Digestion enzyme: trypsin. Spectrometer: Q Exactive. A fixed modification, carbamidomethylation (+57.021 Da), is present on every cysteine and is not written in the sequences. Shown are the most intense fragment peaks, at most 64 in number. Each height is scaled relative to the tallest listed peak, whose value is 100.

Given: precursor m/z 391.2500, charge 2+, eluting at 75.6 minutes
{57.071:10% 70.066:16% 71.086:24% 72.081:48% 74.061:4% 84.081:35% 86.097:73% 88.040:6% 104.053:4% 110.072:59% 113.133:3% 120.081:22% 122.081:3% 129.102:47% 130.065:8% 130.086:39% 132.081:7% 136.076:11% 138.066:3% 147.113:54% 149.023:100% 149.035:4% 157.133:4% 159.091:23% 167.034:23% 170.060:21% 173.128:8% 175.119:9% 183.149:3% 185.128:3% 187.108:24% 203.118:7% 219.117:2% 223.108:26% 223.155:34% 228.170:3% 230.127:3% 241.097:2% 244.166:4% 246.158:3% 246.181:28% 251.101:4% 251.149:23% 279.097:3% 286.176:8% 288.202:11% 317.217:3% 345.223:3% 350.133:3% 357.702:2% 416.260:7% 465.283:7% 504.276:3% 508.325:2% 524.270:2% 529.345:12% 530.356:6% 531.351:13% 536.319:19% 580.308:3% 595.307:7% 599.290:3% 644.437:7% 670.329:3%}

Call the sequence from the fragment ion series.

The neutral mass is 780.485 Da for the 2+ precursor at m/z 391.2500.

y ions in order from the C-terminus, measured from water plus a proton (19.018):
y1 147.113: +128.095 = K
y2 246.181: +99.068 = V
y3 317.217: +71.036 = A
y5 531.351: +214.134 = a gap that fits L/I + T (order open)
y6 644.437: +113.086 = L/I
Step from the last y ion to MH+: 137.06 = H

b series read N-terminus first; origin at a proton (1.007):
b2 251.149: +250.142 = a gap that fits H + L/I (order open)
b4 465.283: +214.134 = a gap that fits L/I + T (order open)
b5 536.319: +71.036 = A
End of the b ladder to MH+ - H2O: 227.16 = a gap that fits K + V (order open)

The steps fix HL[214.134]AVK, where a mass stands for residues that they leave open. Each L may be isoleucine.

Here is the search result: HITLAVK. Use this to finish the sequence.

Gap 214.134 -> TL (214.132)
Peptide mass: 780.486 Da (calculated).

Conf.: very high, 99%
Interpreted peaks: 147.113 y1 +K, 246.181 y2 +V, 317.217 y3 +A, 531.351 y5 +TL, 644.437 y6 +I, 251.149 b2 +HI, 465.283 b4 +TL, 536.319 b5 +A, 129.102 y1-H2O, 130.086 y1-NH3, 228.170 y2-H2O, 223.155 a2, 508.325 a5, 157.133 internal LA-CO, 185.128 internal LA, 286.176 internal TLA, 72.081 imm(V), 74.061 imm(T), 84.081 imm(K-NH3), 86.097 imm(L/I), 110.072 imm(H)